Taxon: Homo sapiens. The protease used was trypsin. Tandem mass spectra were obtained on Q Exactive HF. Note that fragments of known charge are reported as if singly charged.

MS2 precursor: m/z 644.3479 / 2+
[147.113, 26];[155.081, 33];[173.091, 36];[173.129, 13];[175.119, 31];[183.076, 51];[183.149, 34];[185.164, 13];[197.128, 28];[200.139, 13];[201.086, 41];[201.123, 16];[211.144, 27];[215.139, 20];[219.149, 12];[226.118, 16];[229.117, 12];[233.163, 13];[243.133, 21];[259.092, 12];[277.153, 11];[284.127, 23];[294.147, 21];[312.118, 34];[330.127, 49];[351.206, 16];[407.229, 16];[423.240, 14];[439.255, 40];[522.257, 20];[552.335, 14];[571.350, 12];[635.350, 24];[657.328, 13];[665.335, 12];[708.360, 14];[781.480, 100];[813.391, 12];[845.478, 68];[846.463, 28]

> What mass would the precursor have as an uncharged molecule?
Neutral mass = 2 × (m/z − 1.00728) = 1286.681 Da.

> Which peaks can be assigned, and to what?
ion	m/z
y1	147.11
a2	173.09
b2-H2O	183.08
b2	201.09
y2	294.15
b3-H2O	312.12
b3	330.13
y3	407.23
y7^2	423.24
int. PLLD	439.26
y4	522.26
int. PLLDL	552.34
y5	635.35
y7-CH4SO	781.48
y7	845.48

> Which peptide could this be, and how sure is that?
EAELPLLDLM[Oxidation]K - 99%

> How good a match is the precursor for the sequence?
We calculate m/z 644.3469, so the error is +1.6 ppm.

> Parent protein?
E1A-binding protein p400 (EP400, Q96L91), residues 978 to 988.